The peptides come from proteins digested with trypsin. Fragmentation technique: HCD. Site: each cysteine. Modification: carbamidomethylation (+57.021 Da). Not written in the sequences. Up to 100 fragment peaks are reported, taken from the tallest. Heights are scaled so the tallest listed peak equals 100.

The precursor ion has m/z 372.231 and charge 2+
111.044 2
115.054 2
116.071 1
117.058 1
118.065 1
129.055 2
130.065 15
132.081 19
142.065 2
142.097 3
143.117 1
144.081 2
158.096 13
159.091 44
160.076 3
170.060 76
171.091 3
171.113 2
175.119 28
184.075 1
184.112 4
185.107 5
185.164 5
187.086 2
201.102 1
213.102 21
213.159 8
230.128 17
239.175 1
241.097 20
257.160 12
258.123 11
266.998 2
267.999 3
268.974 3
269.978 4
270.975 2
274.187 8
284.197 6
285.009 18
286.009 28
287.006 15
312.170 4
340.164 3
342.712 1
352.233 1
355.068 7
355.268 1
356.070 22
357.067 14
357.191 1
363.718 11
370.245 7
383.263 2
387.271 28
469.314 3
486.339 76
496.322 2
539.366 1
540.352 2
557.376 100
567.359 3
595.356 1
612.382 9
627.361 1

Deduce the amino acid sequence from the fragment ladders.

Precursor: m/z 372.231; charge: 2+; neutral mass: 742.447 Da.

y-ion series, C-terminus onward, starting at 19.018 (water plus a proton):
y1 175.119: +156.101 = R
y2 274.187: +99.068 = V
y3 387.271: +113.084 = L/I
y4 486.339: +99.068 = V
y5 557.376: +71.037 = A
Spacing between the final y ion and MH+: 186.08 = W

b ladder from the N-terminus, baseline proton = 1.007:
b2 258.123: +257.116 = a gap, perhaps A + W, or E + Q
b3 357.191: +99.068 = V
Spacing between the final b ion and MH+ minus water: 368.25 = a gap, not read here

Calculated mass 742.449 Da; matched peptide WAVLVR. Caveat: nothing in these steps tells L from I.

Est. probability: 99%
Fragment annotation:
175.119,y1
274.187,y2
387.271,y3
486.339,y4
557.376,y5
258.123,b2
357.191,b3
257.160,y2-NH3
370.245,y3-NH3
469.314,y4-NH3
540.352,y5-NH3
230.128,a2
363.718,parent-NH3++
143.117,AV-CO internal
171.113,AV internal
185.164,VL-CO internal
213.159,VL internal
284.197,AVL internal
383.263,AVLV internal
159.091,imm(W)